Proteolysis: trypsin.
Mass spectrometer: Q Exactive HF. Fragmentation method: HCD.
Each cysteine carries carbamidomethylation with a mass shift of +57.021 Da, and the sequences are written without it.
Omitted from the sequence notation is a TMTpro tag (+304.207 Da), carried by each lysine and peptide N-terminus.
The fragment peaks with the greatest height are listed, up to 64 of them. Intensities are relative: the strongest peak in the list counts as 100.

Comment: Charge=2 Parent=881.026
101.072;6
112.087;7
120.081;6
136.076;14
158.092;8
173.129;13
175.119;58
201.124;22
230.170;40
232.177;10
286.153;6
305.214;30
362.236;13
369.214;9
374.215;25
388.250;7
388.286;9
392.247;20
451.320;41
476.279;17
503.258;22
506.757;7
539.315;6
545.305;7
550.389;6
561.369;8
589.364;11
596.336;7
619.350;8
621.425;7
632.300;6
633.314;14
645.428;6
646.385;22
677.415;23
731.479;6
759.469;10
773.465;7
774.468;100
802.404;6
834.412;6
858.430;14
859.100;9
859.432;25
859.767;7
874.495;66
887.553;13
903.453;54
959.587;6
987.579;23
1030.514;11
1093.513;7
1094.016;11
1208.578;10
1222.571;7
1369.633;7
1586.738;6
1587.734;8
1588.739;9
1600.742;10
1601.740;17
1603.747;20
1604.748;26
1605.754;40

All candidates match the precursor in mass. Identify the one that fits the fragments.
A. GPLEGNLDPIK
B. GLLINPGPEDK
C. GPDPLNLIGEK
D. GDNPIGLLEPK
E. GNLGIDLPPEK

Select E (GNLGIDLPPEK). Tally of matched b and y ions: 2 for A, 2 for B, 2 for C, 3 for D and 11 for E.

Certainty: 99%
What each peak is: cleaved tag (305.214) | b_1 (362.236) | y_1 (451.320) | b_2 (476.279) | a_3 (561.369) | b_3 (589.364) | b_4 (646.385) | y_3 (677.415) | a_5 (731.479) | b_5 (759.469) | y_4 (774.468) | b_6 (874.495) | y_5 (887.553) | a_7 (959.587) | b_7 (987.579)